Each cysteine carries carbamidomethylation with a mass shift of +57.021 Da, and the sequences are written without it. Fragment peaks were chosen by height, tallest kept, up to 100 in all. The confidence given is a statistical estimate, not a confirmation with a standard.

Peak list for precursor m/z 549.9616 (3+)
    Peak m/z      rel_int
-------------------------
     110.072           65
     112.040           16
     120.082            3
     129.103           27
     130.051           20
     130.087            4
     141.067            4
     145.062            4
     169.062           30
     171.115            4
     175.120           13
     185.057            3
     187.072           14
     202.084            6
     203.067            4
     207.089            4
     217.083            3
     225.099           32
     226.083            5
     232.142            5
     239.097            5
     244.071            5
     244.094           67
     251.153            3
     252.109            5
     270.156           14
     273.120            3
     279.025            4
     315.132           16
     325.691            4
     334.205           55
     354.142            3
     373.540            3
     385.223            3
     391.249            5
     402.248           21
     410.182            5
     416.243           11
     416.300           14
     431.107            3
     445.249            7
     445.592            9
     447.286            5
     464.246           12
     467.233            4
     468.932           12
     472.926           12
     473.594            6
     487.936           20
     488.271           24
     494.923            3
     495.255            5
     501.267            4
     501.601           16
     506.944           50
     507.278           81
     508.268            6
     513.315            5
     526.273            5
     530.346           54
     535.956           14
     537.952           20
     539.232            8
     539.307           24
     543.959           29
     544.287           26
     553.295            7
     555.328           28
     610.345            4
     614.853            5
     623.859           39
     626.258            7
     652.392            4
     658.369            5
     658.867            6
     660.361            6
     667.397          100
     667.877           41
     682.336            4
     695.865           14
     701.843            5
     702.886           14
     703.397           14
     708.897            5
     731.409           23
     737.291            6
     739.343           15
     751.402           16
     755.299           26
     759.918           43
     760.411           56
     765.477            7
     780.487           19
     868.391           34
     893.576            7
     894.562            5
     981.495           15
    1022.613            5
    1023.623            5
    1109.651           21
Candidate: (+42.01)-SGGASHSELIHNLRK (0.99)
PTMs: acetylation on the N-terminus; Elemental formula: C69H114N24O23; Calculated monoisotopic mass: 1646.8489 Da; Cleavages seen: 12 of 14; Observed mass: 1646.863 Da; Order not fixed by the main ion series: L13-K15
Explained peaks: 416.300 is y3; 530.346 is y4; 667.397 is y5; 334.205 is y5²⁺; 780.487 is y6; 893.576 is y7; 447.286 is y7²⁺; 1022.613 is y8; 1109.651 is y9; 555.328 is y9²⁺; 623.859 is y10²⁺; 702.886 is y12²⁺; 468.932 is y12³⁺; 731.409 is y13²⁺; 487.936 is y13³⁺; 759.918 is y14²⁺; 506.944 is y14³⁺; 130.051 is b1; 187.072 is b2; 244.094 is b3; 315.132 is b4; 539.232 is b6; 626.258 is b7; 755.299 is b8; 868.391 is b9; 129.103 is y1-H2O; 130.087 is y1-NH3; 513.315 is y4-NH3; 325.691 is y5-NH3²⁺; 614.853 is y10-H2O²⁺; 658.369 is y11-H2O²⁺; 658.867 is y11-NH3²⁺; 751.402 is y14-NH3²⁺; 169.062 is b2-H2O; 226.083 is b3-H2O; 737.291 is b8-H2O; 543.959 is precursor-H2O³⁺; 544.287 is precursor-NH3³⁺; 207.089 is internal-SH-H2O; 217.083 is internal-SE; 225.099 is internal-SH; 251.153 is internal-IH; 252.109 is internal-HN; 273.120 is internal-GGAS; 354.142 is internal-HSE; 110.072 is imm. H; 488.271 is y13³⁺ M+1; 507.278 is y14³⁺ M+1; 1023.623 is y8 M+1

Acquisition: The sample derives from Homo sapiens. Digestion was done with trypsin. For these spectra the fragmentation method was HCD.